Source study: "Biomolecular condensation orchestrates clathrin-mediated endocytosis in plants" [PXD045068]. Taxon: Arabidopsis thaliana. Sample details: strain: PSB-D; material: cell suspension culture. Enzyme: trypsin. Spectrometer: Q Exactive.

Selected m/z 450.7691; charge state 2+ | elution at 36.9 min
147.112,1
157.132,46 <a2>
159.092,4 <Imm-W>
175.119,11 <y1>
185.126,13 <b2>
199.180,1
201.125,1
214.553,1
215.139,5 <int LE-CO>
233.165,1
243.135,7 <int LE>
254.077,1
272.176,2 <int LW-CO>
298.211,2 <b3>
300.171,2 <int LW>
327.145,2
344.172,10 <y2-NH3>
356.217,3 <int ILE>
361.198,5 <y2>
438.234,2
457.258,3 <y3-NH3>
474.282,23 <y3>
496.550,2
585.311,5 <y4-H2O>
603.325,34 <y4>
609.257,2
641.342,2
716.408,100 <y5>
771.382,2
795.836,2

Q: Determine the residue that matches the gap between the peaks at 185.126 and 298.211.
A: The separation is 113.085, consistent with leucine or isoleucine (L/I) at residue mass 113.084.

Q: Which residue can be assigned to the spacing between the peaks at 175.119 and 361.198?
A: The difference is 186.079, which corresponds to tryptophan (W), residue mass 186.079.

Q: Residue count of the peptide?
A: 7 residues in total.

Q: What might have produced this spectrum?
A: AILELWR - high

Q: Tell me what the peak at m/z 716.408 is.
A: Identity of m/z 716.408: y5 - the last 5 residues (LELWR), charge 1+.

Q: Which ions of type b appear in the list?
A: b2 and b3.

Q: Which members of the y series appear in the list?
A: y1, y2, y3, y4 and y5.

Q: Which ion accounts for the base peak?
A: m/z 716.408 corresponds to y5, i.e. the last 5 residues (LELWR), charge 1+.